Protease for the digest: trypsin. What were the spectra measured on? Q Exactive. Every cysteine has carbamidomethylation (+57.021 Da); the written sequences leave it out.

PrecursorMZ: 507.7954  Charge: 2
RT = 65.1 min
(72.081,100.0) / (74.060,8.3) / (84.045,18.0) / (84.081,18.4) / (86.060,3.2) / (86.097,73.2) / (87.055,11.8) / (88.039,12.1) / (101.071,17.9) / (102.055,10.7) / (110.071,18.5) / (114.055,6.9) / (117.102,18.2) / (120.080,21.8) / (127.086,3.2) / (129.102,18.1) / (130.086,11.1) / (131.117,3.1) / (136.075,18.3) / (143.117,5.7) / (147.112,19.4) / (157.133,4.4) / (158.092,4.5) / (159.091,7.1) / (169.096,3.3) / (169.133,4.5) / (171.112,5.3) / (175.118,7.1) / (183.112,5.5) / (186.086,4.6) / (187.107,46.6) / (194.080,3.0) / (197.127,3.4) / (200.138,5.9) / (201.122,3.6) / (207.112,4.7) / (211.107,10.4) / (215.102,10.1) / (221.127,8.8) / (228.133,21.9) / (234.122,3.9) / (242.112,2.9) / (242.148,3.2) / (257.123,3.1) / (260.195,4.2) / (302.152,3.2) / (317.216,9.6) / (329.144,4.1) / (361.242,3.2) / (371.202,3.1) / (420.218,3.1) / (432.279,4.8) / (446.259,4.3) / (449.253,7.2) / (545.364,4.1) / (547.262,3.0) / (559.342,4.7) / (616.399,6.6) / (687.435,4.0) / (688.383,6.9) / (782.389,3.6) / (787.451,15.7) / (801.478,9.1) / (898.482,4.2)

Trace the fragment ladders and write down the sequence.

For the precursor at m/z 507.7954 in charge state 2+, the neutral mass is 1013.576 Da.

y ladder from the C-terminus, baseline water + proton = 19.018:
y1 147.112: +128.094 = K
y2 260.195: +113.083 = L/I
y3 317.216: +57.021 = G
y4 446.259: +129.043 = E
y5 559.342: +113.083 = L/I
y6 688.383: +129.041 = E
y7 787.451: +99.068 = V
Taking the last y ion from MH+ leaves 227.13 = maybe A + R, or L/I + N, or Q + V; order not shown

These steps get as far as [227.13 Da]VELEGLK, leaving the gaps open. Each L may be isoleucine.

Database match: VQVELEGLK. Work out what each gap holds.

- VQ: calculated 227.127, observed 227.13
Total: 1013.576 Da calculated, 1013.576 Da from the precursor.

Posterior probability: 99%
Ions assigned:
72.081	imm. V
84.045	imm. E-H2O
84.081	imm. K-NH3
86.097	imm. L/I
101.071	imm. Q
102.055	imm. E
129.102	y1-H2O
130.086	y1-NH3
143.117	internal GL-CO
147.112	y1
171.112	internal GL
200.138	a2
211.107	b2-NH3
228.133	b2
260.195	y2
317.216	y3
446.259	y4
449.253	y8-H2O++
559.342	y5
688.383	y6
787.451	y7
898.482	y8-NH3